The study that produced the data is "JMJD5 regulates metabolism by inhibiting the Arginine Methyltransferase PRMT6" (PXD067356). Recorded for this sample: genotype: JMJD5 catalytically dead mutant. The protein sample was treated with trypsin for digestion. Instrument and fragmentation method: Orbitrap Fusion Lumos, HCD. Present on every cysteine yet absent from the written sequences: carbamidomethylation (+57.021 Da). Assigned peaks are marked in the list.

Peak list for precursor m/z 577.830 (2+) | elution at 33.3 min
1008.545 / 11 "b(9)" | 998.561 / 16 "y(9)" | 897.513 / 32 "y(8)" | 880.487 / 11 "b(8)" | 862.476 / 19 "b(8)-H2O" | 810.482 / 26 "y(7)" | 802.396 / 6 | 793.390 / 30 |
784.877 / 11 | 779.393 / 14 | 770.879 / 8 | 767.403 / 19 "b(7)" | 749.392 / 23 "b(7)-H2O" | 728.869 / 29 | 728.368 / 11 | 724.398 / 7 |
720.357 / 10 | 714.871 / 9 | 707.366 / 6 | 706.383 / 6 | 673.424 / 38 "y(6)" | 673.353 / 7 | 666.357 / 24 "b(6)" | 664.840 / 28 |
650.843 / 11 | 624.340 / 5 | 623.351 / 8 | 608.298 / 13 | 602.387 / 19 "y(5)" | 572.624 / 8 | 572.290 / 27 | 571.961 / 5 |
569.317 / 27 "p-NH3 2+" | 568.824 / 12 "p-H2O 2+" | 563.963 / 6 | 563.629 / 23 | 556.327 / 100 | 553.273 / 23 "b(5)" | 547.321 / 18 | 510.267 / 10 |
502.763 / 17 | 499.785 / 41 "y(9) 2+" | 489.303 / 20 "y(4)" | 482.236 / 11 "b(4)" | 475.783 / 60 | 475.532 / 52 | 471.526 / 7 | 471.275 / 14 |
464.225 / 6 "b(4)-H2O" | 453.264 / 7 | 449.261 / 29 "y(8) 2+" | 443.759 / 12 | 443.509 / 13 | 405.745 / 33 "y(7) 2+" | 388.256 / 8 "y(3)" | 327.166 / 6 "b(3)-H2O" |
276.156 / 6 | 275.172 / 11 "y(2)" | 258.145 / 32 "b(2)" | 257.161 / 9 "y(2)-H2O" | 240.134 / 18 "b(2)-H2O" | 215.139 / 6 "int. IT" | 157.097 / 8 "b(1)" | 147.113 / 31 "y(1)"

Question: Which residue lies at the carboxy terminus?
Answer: Residue: lysine (K).

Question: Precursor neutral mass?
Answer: 1153.645 Da. Working: subtract the proton mass 1.00728 from the m/z, then multiply by 2.

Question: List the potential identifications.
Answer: [Carbamyl]-LTSHAITLQK
Confidence: fairly confident, 85%

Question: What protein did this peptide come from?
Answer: MLX-interacting protein (MLXIP, Q9HAP2, Homo sapiens), residues 752 to 761.

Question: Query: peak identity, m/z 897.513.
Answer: For m/z 897.513, the assignment is y(8): the last 8 residues (SHAITLQK), charge 1+.

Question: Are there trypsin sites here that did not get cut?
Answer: No missed cleavages.

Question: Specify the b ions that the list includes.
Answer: b1, b2, b4, b5, b6, b7, b8 and b9.